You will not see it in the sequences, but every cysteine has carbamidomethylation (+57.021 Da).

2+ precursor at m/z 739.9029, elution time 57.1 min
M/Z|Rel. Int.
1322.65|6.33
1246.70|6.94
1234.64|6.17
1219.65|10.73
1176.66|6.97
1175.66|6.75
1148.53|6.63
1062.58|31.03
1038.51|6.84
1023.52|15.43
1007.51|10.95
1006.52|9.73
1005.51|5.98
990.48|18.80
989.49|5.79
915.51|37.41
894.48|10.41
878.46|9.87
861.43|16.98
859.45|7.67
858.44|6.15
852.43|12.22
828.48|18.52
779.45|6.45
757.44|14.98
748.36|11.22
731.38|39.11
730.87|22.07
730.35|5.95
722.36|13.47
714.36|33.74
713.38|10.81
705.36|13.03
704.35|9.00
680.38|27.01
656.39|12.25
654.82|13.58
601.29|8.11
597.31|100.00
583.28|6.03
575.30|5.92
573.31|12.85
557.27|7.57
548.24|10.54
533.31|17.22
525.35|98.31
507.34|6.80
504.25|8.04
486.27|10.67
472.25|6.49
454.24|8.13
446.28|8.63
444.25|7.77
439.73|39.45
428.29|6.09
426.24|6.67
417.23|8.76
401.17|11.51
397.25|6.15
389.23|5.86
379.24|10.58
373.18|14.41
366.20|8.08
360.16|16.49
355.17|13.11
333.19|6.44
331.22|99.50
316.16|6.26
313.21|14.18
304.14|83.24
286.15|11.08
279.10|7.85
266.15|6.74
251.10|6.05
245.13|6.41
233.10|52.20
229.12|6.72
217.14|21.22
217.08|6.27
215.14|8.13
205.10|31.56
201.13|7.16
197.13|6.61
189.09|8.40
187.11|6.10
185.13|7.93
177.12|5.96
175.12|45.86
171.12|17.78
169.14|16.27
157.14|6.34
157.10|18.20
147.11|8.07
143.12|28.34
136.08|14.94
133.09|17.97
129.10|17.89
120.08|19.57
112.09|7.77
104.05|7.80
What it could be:
- TMALFSATMPPAIK - very strong, 99%
Modifications: none | Monoisotopic mass: 1477.7673 Da | Precursor mass error: +16.2 ppm | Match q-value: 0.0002 | Protein: RNA helicase (deaD, A0A1D2KMV1) | Protein positions: 179-192 | Neutral mass: 1477.791 Da | Order taken from the database: T1-M2, P11-I13
Peak identities: {"y5": 525.35, "b3": 304.14, "b2": 233.10, "y9": 915.51, "a2": 205.10, "y10": 1062.58, "imm(F)": 120.08, "y8": 828.48, "y1-18": 129.10, "y7": 757.44, "b7": 722.36, "y6": 656.39, "int. PPAI": 379.24, "b7-18": 704.35, "b4": 417.23, "y1": 147.11, "imm(M)": 104.05, "y11 iso1": 1176.66, "y12": 1246.70, "y11": 1175.66, "int. PPA": 266.15, "y4": 428.29}

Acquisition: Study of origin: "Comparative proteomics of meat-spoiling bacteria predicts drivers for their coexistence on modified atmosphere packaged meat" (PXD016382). Sample details: material: bacterial cells; medium: meat simulation medium; time: exponential growth phase. The protease used was trypsin. Instrument used: Q Exactive HF-X. Fragmentation used: HCD.